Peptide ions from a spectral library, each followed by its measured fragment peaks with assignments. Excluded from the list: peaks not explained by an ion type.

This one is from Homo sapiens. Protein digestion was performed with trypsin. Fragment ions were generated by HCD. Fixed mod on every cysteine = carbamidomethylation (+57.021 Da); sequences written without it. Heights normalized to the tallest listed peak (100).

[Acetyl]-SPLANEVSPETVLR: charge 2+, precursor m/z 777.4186
175.120	12	y(1)+
183.150	4	internal PL-CO
185.130	5	internal LA
199.109	11	a(2)+
209.094	97	b(2)-H2O+
211.147	4	internal PL
227.104	9	b(2)+
244.094	5	internal NE
288.205	7	y(2)+
315.131	5	internal ANE
322.178	88	b(3)-H2O+
340.189	5	b(3)+
393.216	59	b(4)-H2O+
411.228	5	b(4)+
488.322	11	y(4)+
507.260	23	b(5)-H2O+
508.248	12	b(5)-NH3+
636.303	50	b(6)-H2O+
654.318	5	b(6)+
714.420	54	y(6)+
735.369	14	b(7)-H2O+
768.411	27	parent-H2O++
801.453	100	y(7)+
822.402	5	b(8)-H2O+
900.521	78	y(8)+
1011.555	8	y(9)-H2O+
1029.567	40	y(9)+
1126.579	9	y(10)-NH3+
1143.608	94	y(10)+
1214.647	67	y(11)+
1310.698	5	y(12)-NH3+
1327.731	26	y(12)+
Match confidence: 0.99

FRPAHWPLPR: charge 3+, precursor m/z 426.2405
110.071	11	immonium H
120.081	17	immonium F
159.092	63	immonium W
175.119	4	y(1)+
183.150	2	internal PL-CO
211.144	2	internal PL
227.631	2	b(4)-H2O++
241.657	7	y(4)++
255.145	14	y(2)-NH3+
272.172	16	y(2)+
287.151	7	b(2)-NH3+
304.176	7	b(2)+
305.167	10	b(5)++
384.205	6	b(3)-NH3+
385.254	2	y(3)+
398.209	2	b(6)++
444.273	3	a(4)+
472.265	4	b(4)+
482.309	100	y(4)+
581.333	12	a(5)+
609.327	56	b(5)+
668.388	10	y(5)+
Match confidence: 0.99

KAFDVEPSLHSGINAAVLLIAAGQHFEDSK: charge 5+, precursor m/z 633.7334
129.102	13	y(1)-H2O+
130.086	3	y(1)-NH3+
147.113	5	y(1)+
157.134	4	internal IA-CO
185.129	6	internal IA
185.165	7	internal VL-CO
199.181	31	internal LL-CO
213.160	8	internal VL
216.135	8	y(2)-H2O+
227.176	23	internal LL
234.145	69	y(2)+
256.166	3	internal IAA
298.213	7	internal LIA
326.244	5	internal VLL
340.260	4	internal LLI
349.172	8	y(3)+
369.249	4	internal LIAA
462.236	6	b(4)+
474.215	12	y(8)++
478.214	5	y(4)+
509.734	34	y(9)++
522.935	10	b(15)+++
529.205	4	internal HFED
545.252	68	y(10)++
546.616	6	b(16)+++
561.304	10	b(5)+
579.637	6	b(17)+++
592.789	3	y(11)-H2O++
601.795	100	y(11)++
617.333	4	b(18)+++
625.283	11	y(5)+
658.336	66	y(12)++
690.346	11	b(6)+
691.356	12	b(13)++
714.878	42	y(13)++
748.381	35	b(14)++
762.342	13	y(6)+
764.415	21	y(14)++
774.897	4	b(15)-H2O++
783.900	59	b(15)++
810.410	5	b(16)-H2O++
810.910	8	b(16)-NH3++
819.419	93	b(16)++
859.947	4	b(17)-H2O++
860.447	7	b(17)-NH3++
868.953	86	b(17)++
925.496	31	b(18)++
947.422	15	y(8)+
982.038	9	b(19)++
1018.458	12	y(9)+
1089.496	17	y(10)+
1202.578	2	y(11)+
Match confidence: 0.99

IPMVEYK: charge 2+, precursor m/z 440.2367
129.103	86	y(1)-H2O+
130.087	30	y(1)-NH3+
136.076	31	immonium Y
147.113	43	y(1)+
183.150	26	a(2)+
201.106	42	internal PM-CO
201.123	8	internal VE-CO
203.122	12	internal MV-CO
211.145	13	b(2)+
229.101	44	internal PM
229.120	11	internal VE
231.116	6	internal MV
292.165	16	y(2)-H2O+
310.177	100	y(2)+
328.170	25	internal PMV
360.160	13	internal MVE
383.694	49	y(6)++
421.210	26	y(3)-H2O+
457.213	41	internal PMVE
538.288	59	y(4)+
620.274	9	internal PMVEY
669.328	71	y(5)+
766.380	76	y(6)+
Match confidence: 0.98